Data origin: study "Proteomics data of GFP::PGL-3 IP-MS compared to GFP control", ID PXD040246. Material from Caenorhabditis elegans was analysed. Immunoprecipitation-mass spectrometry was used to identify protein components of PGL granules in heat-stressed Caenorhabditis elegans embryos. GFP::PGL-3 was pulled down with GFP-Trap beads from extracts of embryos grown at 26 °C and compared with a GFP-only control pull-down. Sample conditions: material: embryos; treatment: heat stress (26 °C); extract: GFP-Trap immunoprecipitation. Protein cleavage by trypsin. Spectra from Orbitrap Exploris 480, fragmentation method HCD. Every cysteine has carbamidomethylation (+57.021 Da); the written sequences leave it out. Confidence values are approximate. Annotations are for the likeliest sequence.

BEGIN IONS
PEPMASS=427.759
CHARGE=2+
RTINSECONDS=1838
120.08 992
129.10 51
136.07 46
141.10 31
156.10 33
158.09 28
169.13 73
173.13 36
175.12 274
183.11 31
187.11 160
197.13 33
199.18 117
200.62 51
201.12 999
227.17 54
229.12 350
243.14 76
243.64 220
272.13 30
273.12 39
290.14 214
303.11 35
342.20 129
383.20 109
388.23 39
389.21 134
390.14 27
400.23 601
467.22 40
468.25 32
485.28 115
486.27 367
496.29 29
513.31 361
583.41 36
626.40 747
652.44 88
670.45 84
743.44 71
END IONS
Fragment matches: a2 (201.12), y5 (626.40), y3 (400.23), y4 (513.31), b2 (229.12), y1 (175.12), b3 (342.20), int. II-CO (199.18), y3-NH3 (383.20), int. II (227.17), y1-NH3 (158.09)
ID: DIIIPQR
How sure: probable, 90%
Close rivals: none found
Modified residues: none
Intensity explained: 54%
Bonds covered: 4 of 6
Protein: K Homology domain-containing protein (vgln-1, Q17832)
Organism: Caenorhabditis elegans
Residues whose order the peaks leave open: D1-I2, P5-Q6